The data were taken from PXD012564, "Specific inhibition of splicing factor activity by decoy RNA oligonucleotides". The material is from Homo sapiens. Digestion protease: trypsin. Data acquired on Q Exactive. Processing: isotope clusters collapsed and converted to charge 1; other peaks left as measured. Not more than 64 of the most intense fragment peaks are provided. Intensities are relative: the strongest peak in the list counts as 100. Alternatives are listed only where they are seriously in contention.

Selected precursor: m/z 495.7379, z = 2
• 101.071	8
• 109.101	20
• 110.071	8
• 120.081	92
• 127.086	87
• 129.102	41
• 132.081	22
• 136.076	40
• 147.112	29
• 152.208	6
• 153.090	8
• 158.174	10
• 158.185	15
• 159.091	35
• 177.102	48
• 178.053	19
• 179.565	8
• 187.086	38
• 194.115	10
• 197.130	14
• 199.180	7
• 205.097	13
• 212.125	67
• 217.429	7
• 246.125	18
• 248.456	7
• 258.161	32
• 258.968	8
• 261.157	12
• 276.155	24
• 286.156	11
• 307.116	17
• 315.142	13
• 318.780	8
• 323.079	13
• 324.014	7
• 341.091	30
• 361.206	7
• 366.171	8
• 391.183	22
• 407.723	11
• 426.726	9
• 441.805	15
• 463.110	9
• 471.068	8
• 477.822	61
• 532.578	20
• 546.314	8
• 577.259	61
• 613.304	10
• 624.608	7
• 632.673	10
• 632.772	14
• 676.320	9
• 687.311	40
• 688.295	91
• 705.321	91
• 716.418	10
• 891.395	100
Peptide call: VWQWDEK - 99%
Mods: none | Calculated monoisotopic mass: 989.4607 Da | Precursor error: +0.6 ppm | Explained intensity: 40% | Cleavages seen: 6 of 6 | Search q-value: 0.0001 | Protein match: Transcription elongation factor SPT6 (SUPT6H, Q7KZ85) | Location: 396-402 | Order not shown by the fragments: none
Ions assigned: 147.11 [y1] | 276.16 [y2] | 391.18 [y3] | 577.26 [y4] | 705.32 [y5] | 891.40 [y6] | 286.16 [b2] | 129.10 [y1-H2O] | 687.31 [y5-H2O] | 688.30 [y5-NH3] | 258.16 [a2] | 101.07 [imm(Q)] | 159.09 [imm(W)]